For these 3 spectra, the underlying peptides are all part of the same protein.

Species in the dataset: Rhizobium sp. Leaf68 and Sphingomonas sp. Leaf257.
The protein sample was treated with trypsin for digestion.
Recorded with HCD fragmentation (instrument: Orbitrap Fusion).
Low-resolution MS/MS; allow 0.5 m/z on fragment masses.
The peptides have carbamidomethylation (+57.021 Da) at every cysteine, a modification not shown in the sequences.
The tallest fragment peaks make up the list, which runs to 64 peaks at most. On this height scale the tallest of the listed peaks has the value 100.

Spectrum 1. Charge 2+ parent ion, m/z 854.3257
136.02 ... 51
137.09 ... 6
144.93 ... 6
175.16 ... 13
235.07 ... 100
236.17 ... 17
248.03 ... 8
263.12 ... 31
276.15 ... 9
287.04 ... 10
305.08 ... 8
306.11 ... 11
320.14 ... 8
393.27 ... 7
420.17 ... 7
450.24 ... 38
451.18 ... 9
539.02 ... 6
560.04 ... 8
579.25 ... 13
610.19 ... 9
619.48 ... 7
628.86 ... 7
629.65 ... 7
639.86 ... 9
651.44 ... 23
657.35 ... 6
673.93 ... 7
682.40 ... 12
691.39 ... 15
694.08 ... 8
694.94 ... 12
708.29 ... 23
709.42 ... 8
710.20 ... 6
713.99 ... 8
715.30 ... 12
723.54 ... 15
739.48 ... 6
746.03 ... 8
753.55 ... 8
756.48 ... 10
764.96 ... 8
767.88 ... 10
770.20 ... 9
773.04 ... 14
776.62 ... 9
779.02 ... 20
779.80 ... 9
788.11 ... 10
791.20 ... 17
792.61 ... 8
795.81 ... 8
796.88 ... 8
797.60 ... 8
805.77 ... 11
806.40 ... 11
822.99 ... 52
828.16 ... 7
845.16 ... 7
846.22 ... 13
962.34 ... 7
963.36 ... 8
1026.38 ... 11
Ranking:
  YVGSCDGNM[Oxidation]EEGSMR (prob. 0.99)
Peak annotations:
m/z 175.16: y1
m/z 235.07: a2
m/z 263.12: b2
m/z 306.11: y2
m/z 320.14: b3
m/z 393.27: y3
m/z 450.24: y4
m/z 451.18: y4 isotope
m/z 579.25: y5
m/z 651.44: y11^2+
m/z 694.94: y12^2+
m/z 708.29: y6
m/z 709.42: y6 isotope
m/z 723.54: y13^2+
m/z 773.04: y14^2+
m/z 1026.38: y9

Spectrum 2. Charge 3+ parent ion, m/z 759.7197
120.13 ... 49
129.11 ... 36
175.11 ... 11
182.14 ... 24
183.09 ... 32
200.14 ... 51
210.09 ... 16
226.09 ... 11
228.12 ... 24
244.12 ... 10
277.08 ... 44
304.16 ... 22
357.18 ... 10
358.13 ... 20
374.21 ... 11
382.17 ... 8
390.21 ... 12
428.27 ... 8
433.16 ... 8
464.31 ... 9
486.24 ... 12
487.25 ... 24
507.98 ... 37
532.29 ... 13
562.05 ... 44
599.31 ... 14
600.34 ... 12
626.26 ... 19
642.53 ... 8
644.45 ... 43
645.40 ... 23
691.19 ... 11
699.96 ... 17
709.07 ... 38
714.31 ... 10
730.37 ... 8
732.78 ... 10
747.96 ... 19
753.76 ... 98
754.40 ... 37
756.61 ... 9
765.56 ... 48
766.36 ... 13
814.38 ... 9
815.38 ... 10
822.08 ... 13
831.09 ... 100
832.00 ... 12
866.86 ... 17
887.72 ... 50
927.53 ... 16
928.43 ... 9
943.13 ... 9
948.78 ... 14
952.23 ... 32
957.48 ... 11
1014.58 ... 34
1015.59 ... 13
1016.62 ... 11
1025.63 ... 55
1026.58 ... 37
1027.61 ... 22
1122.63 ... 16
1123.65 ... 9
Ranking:
  QVFEIMLETGDGPSKIVEER (prob. 0.99)
Peak annotations:
m/z 120.13: immonium F
m/z 175.11: y1
m/z 200.14: a2
m/z 210.09: b2-H2O
m/z 228.12: b2
m/z 304.16: y2
m/z 357.18: b3-H2O
m/z 358.13: b3-NH3
m/z 433.16: y3
m/z 486.24: b4-H2O
m/z 487.25: b4-NH3
m/z 507.98: y9^2+
m/z 532.29: y4
m/z 599.31: b5-H2O
m/z 644.45: y12^2+
m/z 709.07: y13^2+
m/z 730.37: b6-H2O
m/z 753.76: parent-H2O^3+
m/z 765.56: y14^2+
m/z 822.08: y15-H2O^2+
m/z 831.09: y15^2+
m/z 887.72: y16^2+
m/z 943.13: y17-H2O^2+
m/z 952.23: y17^2+
m/z 957.48: y8
m/z 1014.58: y9
m/z 1015.59: y9 isotope
m/z 1025.63: y18^2+

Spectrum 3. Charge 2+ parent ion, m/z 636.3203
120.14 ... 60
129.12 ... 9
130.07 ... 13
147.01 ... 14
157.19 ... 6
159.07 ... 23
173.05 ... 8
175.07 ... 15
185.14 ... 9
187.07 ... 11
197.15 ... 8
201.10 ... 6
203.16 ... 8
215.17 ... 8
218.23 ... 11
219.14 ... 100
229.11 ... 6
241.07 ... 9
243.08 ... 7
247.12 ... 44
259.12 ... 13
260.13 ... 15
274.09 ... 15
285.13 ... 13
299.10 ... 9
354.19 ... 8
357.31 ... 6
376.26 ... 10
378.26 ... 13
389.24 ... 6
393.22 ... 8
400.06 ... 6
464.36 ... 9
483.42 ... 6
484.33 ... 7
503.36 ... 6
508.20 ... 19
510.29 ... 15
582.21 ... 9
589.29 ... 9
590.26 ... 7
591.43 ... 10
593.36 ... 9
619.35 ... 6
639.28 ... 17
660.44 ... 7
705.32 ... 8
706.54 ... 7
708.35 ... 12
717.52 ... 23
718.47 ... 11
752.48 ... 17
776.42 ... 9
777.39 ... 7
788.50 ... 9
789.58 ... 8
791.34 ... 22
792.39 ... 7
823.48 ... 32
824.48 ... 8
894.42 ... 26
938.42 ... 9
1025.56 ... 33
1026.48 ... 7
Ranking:
  FVMAAIEYEAK (prob. 0.99)
Peak annotations:
m/z 129.12: y1-H2O
m/z 130.07: y1-NH3
m/z 147.01: y1
m/z 201.10: y2-NH3
m/z 218.23: y2
m/z 219.14: a2
m/z 229.11: b2-H2O
m/z 247.12: b2
m/z 378.26: b3
m/z 510.29: y4
m/z 639.28: y5
m/z 752.48: y6
m/z 823.48: y7
m/z 824.48: y7 isotope
m/z 894.42: y8
m/z 1025.56: y9
m/z 1026.48: y9 isotope

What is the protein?
Aspartyl/glutamyl-tRNA(Asn/Gln) amidotransferase subunit B (gatB, A0ABU5LRN3, Sphingomonas sanguinis).

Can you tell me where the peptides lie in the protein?
YVGSCDGNMEEGSMR (193-207), FVMAAIEYEAK (235-245), QVFEIMLETGDGPSKIVEER (407-426).

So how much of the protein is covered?
46 of 493 residues; coverage 9%.